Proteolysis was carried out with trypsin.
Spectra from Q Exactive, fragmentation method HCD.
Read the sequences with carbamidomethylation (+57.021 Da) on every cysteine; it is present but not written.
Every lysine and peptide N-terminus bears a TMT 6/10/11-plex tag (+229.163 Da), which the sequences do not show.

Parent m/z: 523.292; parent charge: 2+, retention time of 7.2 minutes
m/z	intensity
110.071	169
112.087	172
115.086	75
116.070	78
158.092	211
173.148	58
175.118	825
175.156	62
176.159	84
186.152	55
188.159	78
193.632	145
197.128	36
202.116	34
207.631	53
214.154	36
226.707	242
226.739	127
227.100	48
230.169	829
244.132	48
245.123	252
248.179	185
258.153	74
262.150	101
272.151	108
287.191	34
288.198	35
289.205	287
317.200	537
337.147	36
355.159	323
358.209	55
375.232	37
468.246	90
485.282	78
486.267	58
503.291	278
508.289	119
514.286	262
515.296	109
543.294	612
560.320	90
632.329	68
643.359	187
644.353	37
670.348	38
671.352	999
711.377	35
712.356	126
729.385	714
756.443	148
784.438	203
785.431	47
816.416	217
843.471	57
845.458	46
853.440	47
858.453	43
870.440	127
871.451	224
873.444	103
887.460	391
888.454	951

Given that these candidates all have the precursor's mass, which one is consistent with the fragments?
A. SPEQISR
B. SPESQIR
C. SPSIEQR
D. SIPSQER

Option A: SPEQISR.

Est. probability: 99%
Labelled peaks: 112.09 = Imm-R-17, 158.09 = y1-17, 175.12 = y1, 227.10 = internal PE, 230.17 = intact tag, 245.12 = y2-17, 262.15 = y2, 289.21 = a1, 317.20 = b1, 337.15 = internal PEQ-18, 355.16 = internal PEQ, 358.21 = y3-17, 375.23 = y3, 468.25 = internal PEQI, 485.28 = y4-18, 486.27 = y4-17, 503.29 = y4, 514.29 = parent-18^2, 515.30 = a3, 543.29 = b3, 632.33 = y5, 643.36 = a4, 644.35 = a4+i, 671.35 = b4, 711.38 = y6-18, 712.36 = y6-17, 729.39 = y6, 756.44 = a5, 784.44 = b5, 785.43 = b5+i